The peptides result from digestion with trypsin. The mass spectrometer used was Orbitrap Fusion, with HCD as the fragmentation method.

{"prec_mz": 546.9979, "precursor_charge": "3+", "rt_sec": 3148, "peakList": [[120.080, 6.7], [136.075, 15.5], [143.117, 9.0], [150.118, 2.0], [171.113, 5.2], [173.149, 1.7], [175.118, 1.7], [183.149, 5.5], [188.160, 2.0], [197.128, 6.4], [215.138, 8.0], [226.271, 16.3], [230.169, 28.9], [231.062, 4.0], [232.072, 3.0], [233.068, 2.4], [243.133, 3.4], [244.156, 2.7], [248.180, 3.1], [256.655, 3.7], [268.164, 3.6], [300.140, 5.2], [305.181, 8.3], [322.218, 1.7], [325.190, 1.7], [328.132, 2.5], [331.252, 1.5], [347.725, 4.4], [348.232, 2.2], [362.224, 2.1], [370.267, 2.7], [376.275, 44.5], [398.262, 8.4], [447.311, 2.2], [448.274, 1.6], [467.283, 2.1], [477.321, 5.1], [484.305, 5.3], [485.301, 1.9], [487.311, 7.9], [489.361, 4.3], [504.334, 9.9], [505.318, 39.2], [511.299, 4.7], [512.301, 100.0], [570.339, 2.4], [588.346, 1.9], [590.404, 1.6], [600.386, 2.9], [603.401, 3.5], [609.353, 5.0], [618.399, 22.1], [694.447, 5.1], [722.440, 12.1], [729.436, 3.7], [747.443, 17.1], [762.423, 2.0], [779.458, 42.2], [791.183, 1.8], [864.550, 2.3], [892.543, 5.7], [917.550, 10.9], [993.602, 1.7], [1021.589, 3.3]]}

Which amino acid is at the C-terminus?
K, lysine.

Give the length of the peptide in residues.
11 residues.

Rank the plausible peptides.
{"[TMT6plex]-PANPLGIEIEK[TMT6plex]": "very strong, 99%"}

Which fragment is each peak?
- int. LG-CO, 143.117
- int. LG, 171.113
- int. IE-CO, 215.138
- whole tag, 230.169
- int. IE, 243.133
- y2-H2O²⁺, 244.156
- int. PLG, 268.164
- a2, 370.267
- y1, 376.275
- b2, 398.262
- a3, 484.305
- y2-H2O, 487.311
- y2, 505.318
- b3, 512.301
- y3-H2O, 600.386
- b4, 609.353
- y3, 618.399
- a5, 694.447
- b5, 722.440
- y4-H2O, 729.436
- y4, 747.443
- b6, 779.458
- a7, 864.550
- b7, 892.543
- y6, 917.550
- b8, 1021.589